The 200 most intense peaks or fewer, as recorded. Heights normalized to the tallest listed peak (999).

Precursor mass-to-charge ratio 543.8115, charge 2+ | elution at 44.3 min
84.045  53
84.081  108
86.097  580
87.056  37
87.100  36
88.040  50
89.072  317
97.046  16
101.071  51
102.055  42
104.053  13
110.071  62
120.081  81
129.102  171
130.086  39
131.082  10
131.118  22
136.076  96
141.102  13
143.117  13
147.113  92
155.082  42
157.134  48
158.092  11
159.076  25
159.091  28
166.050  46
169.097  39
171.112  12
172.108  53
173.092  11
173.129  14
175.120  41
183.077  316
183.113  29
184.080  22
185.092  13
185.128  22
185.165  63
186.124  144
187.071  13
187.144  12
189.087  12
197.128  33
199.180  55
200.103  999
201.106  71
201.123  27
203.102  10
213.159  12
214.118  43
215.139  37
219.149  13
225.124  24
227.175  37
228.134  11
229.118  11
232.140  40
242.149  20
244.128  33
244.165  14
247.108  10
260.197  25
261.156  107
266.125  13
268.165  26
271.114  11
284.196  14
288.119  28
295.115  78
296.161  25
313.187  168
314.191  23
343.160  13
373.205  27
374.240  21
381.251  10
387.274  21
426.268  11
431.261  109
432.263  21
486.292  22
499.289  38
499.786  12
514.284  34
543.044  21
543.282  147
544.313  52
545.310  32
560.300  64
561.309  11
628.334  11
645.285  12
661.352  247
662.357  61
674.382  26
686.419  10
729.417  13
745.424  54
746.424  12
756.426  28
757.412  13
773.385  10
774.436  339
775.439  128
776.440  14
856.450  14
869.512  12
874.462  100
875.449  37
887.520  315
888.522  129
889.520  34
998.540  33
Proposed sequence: AQILTEGLNK
P(correct): 0.99
PTMs: none
Calculated mass: 1085.6081 Da
Matched intensity: 68%
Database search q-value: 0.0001
From protein: Alanine aminotransferase (GL50803_0012150, A8BW60)
Residues: 388-397
Taxon: Giardia intestinalis
Precursor neutral mass: 1085.608 Da
Annotation:
84.05 E-H2O immonium
84.08 K-NH3 immonium
86.10 L/I immonium
87.06 N immonium
87.10 L/I immonium 13C
101.07 Q immonium
102.06 E immonium
129.10 y1-H2O
130.09 y1-NH3
143.12 internal GL-CO
147.11 y1
159.08 internal EG-CO
171.11 internal GL
172.11 a2
183.08 b2-NH3
184.08 b2-NH3 13C
187.07 internal EG
187.14 internal LT-CO
197.13 internal LT-H2O
199.18 internal IL-CO
200.10 b2
201.11 b2 13C
215.14 internal LT
227.18 internal IL
228.13 internal LN
242.15 internal QI
244.13 y2-NH3
261.16 y2
288.12 internal TEG
296.16 b3-NH3
313.19 b3
314.19 b3 13C
374.24 y3
426.27 b4
431.26 y4
432.26 y4 13C
499.29 y9-H2O^2+
560.30 y5
661.35 y6
662.36 y6 13C
756.43 y7-H2O
757.41 y7-NH3
774.44 y7
775.44 y7 13C
776.44 y7 13C2
869.51 y8-H2O
887.52 y8
888.52 y8 13C
889.52 y8 13C2

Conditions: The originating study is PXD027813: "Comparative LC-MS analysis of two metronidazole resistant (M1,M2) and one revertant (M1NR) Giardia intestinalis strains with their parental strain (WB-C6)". Sample organism: Giardia lamblia ATCC 50803. Conditions of this sample: material: trophozoite cells; medium: TYI-S-33; strain: WB-C6; genotype: parental, metronidazole sensitive. The proteins were cleaved with trypsin. Recorded with HCD fragmentation (instrument: Q Exactive Plus).